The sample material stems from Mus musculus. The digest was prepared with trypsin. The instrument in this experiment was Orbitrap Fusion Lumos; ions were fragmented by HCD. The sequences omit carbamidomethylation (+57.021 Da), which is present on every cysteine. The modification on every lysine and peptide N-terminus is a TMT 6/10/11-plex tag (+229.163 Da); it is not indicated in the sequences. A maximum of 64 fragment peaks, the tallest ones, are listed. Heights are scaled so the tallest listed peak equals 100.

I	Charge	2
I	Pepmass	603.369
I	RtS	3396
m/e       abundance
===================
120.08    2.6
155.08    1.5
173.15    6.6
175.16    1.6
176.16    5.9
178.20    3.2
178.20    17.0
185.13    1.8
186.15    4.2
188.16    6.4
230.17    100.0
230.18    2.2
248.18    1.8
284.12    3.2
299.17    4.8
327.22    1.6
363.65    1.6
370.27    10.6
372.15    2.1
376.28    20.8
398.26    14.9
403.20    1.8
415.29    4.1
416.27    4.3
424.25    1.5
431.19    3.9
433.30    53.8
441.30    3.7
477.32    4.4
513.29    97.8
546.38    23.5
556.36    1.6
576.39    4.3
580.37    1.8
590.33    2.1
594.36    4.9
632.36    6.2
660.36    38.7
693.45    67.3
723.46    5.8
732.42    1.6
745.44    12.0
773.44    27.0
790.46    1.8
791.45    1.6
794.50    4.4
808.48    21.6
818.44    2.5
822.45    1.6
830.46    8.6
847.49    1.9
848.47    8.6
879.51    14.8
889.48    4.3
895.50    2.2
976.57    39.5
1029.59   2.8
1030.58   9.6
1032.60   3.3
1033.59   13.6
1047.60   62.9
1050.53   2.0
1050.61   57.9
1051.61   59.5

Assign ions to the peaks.
immonium F at 120.08; tag ion at 230.17; b(1) at 327.22; a(2) at 370.27; y(1) at 376.28; b(2) at 398.26; y(2)-H2O at 415.29; y(2)-NH3 at 416.27; y(2) at 433.30; b(3) at 513.29; y(3) at 546.38; prec-H2O^2+ at 594.36; a(4) at 632.36; b(4) at 660.36; y(4) at 693.45; a(5) at 745.44; b(5) at 773.44; y(5)-H2O at 790.46; y(5)-NH3 at 791.45; y(5) at 808.48; b(6) at 830.46; y(6) at 879.51

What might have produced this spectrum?
PADFIGK (0.90)

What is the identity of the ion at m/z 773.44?
m/z 773.44: b(5), the first 5 residues (PADFI), charge 1+.

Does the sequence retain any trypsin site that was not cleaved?
Count: 0.

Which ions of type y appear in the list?
y1, y2, y3, y4, y5 and y6.

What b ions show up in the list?
b1, b2, b3, b4, b5 and b6.